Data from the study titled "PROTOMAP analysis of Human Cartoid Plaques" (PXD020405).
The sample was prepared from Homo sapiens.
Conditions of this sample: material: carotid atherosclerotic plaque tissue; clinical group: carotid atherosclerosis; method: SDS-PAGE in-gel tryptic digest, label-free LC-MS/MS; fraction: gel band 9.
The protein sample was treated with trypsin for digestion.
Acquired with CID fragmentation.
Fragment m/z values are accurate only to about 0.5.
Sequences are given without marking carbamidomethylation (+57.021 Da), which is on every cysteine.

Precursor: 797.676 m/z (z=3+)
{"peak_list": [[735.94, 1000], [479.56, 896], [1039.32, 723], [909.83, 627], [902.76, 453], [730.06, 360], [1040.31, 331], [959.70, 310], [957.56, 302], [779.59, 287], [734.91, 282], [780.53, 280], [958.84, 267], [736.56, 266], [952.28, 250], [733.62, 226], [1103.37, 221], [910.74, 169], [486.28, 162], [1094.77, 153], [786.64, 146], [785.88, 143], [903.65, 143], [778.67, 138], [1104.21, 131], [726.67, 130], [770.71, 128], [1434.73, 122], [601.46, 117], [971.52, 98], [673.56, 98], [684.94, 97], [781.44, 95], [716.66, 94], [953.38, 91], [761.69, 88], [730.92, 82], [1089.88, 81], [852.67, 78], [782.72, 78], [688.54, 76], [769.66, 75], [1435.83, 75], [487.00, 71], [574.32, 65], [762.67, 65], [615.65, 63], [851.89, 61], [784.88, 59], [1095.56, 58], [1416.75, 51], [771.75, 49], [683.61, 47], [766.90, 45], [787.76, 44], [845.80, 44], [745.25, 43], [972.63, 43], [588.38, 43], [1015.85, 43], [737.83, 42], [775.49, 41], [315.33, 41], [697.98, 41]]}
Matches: unidentified